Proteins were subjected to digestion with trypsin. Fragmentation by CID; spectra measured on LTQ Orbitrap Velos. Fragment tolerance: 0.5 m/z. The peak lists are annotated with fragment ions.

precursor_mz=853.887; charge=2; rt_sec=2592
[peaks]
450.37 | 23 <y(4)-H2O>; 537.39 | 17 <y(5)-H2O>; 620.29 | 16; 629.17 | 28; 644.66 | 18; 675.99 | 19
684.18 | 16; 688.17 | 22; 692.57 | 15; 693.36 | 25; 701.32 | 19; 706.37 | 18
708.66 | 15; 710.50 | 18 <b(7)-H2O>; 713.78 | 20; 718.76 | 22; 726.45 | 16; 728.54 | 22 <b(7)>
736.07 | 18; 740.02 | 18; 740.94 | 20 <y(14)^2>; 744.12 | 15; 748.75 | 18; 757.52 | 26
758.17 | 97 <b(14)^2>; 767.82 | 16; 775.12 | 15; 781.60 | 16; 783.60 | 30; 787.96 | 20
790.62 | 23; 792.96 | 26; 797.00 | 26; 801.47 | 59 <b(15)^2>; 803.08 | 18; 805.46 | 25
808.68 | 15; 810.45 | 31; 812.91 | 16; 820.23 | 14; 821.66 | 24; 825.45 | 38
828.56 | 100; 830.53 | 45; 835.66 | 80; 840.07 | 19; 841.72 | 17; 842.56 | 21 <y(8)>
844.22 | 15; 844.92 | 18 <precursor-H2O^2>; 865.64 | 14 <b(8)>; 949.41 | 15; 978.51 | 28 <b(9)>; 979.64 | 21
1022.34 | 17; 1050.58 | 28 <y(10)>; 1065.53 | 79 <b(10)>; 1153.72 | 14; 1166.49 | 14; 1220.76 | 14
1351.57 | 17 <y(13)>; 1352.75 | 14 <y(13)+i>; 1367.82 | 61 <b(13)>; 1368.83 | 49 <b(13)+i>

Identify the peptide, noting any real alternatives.
LLEGEDAHLSSSQFSS
Match probability: 0.99

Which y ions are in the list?
y8, y10, y13 and y14.

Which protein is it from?
Keratin, type I cytoskeletal 14 (KRT14, P02533), residues 418 to 433.